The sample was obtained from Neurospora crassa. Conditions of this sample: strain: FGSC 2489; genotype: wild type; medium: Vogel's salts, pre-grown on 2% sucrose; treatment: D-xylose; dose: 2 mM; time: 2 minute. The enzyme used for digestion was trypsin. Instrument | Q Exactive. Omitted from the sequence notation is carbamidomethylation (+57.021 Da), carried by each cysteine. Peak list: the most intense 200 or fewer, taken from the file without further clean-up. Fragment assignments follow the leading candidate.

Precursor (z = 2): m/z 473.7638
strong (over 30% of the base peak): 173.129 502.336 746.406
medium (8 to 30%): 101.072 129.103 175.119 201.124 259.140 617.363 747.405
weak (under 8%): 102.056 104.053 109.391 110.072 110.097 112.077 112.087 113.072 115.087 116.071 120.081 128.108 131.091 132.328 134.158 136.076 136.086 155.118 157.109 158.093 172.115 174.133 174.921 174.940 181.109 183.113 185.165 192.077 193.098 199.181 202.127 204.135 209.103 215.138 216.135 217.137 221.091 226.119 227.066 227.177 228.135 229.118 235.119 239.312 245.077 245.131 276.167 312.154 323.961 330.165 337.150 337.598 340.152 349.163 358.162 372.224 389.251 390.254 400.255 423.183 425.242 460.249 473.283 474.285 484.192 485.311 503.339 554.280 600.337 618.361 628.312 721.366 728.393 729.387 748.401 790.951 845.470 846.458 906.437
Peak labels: 175.119 (y1), 276.167 (y2), 389.251 (y3), 502.336 (y4), 617.363 (y5), 746.406 (y6), 845.470 (y7), 201.124 (b2), 330.165 (b3), 157.109 (y1-H2O), 158.093 (y1-NH3), 259.140 (y2-NH3), 372.224 (y3-NH3), 485.311 (y4-NH3), 600.337 (y5-NH3), 728.393 (y6-H2O), 183.113 (b2-H2O), 312.154 (b3-H2O), 173.129 (a2), 199.181 (int LI-CO), 215.138 (int IT), 227.066 (int ED-H2O), 227.177 (int LI), 229.118 (int VE), 245.077 (int ED), 340.152 (int EDL-H2O), 358.162 (int EDL), 102.056 (Imm-E), 112.087 (Imm-R-NH3), 174.133 (a2 13C), 202.127 (b2 13C), 390.254 (y3 13C), 503.339 (y4 13C), 618.361 (y5 13C), 747.405 (y6 13C)
Proposed peptide: TVEDLITR, firm
Modified residues: none | Molecular formula: C40H71N11O15 | Precursor error: -0.1 ppm | Bonds covered: 7 of 7 | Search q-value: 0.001 | Termini: one end was not made by the enzyme | Order not shown by the fragments: none